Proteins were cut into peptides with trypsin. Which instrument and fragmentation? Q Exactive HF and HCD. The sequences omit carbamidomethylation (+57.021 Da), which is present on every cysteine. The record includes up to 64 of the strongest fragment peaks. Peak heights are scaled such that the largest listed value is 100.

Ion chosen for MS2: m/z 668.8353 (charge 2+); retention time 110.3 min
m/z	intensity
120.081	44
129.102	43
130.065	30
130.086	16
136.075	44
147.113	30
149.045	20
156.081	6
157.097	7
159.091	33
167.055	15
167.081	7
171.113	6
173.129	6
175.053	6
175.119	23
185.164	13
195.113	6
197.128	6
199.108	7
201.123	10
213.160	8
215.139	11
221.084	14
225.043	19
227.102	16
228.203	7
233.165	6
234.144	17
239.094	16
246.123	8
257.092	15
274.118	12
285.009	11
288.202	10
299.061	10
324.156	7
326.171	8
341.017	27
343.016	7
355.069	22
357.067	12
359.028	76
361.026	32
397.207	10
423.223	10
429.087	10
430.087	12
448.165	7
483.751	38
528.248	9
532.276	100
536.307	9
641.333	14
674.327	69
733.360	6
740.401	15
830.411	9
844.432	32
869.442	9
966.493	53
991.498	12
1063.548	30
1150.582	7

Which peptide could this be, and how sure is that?
WSPPEVLMYSK, probability 99%

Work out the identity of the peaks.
[(147.113, "y1+"), (234.144, "y2+"), (397.207, "y3+"), (528.248, "y4+"), (641.333, "y5+"), (740.401, "y6+"), (869.442, "y7+"), (966.493, "y8+"), (483.751, "y8++"), (1063.548, "y9+"), (532.276, "y9++"), (1150.582, "y10+"), (274.118, "b2+"), (129.102, "y1-H2O+"), (130.086, "y1-NH3+"), (246.123, "a2+"), (324.156, "int. PPE"), (326.171, "int. PEV"), (423.223, "int. PPEV"), (536.307, "int. PPEVL"), (733.360, "int. PEVLMY"), (136.075, "imm. Y"), (159.091, "imm. W")]